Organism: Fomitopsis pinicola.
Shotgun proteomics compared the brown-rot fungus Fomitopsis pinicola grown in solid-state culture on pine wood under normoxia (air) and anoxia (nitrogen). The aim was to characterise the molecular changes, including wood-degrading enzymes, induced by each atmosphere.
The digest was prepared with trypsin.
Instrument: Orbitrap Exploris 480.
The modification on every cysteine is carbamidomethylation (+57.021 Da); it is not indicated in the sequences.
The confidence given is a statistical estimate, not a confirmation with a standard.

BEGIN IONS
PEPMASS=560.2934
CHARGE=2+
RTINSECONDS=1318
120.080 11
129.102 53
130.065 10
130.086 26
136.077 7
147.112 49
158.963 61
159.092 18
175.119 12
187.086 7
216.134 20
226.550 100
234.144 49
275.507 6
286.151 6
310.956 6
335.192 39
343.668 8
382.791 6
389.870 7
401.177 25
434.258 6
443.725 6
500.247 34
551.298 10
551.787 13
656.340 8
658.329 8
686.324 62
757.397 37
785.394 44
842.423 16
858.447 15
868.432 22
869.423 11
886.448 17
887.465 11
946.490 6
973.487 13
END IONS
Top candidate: REDVWVTSK
Posterior probability: 99%
Molecular formula: C49H78N14O16
Annotation: y1-H2O = 129.102, y1-NH3 = 130.086, y1 = 147.112, imm. W = 159.092, y2-H2O = 216.134, y2 = 234.144, b2 = 286.151, y3 = 335.192, b5^2 = 343.668, b3 = 401.177, y4 = 434.258, b7^2 = 443.725, b4 = 500.247, prec-NH3^2 = 551.787, a5 = 658.329, b5 = 686.324, a6 = 757.397, b6 = 785.394, a7 = 858.447, b7-H2O = 868.432, b7-NH3 = 869.423, b7 = 886.448